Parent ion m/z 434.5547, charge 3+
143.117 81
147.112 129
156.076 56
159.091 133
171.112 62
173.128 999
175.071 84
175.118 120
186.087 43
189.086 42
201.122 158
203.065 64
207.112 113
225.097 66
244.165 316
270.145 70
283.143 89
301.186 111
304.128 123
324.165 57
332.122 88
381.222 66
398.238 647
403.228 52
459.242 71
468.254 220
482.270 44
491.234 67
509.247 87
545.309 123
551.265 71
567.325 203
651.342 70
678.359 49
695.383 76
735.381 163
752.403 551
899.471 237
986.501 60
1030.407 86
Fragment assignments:
y1: 147.11
a2: 173.13
int DS-CO: 175.07
int GQ: 186.09
b2: 201.12
int DS: 203.07
int SH: 225.10
y2: 244.17
int VSH: 324.17
y3: 381.22
y4: 468.25
y10(2+): 551.27
y5: 567.33
y6-NH3: 678.36
y6: 695.38
y7-NH3: 735.38
y7: 752.40
y8: 899.47
y9: 986.50
Peptide call: SIDSFGQVSHPK [99%]
Modified residues: none; Matched intensity: 61%; Backbone bonds with an ion: 10 of 11; Source protein: Spermatogenesis-associated serine-rich protein 2 (SPATS2, Q86XZ4); Taxon: Homo sapiens; Neutral mass: 1300.642 Da; Residues whose order the peaks leave open: S1-I2

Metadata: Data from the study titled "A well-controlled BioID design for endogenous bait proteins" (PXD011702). Taxonomy: Homo sapiens. Recorded for this sample: strain: HCT116; material: cells; treatment: doxorubicin and biotin; dose: doxorubicin 1 µM; biotin 50 µM; time: 24 h; medium: McCoy's 5A with dialyzed FBS; extract: streptavidin enrichment of biotinylated proteins. The peptides result from digestion with trypsin. Tandem mass spectra were obtained on Q Exactive. Processing: isotope clusters collapsed and converted to charge 1; other peaks left as measured.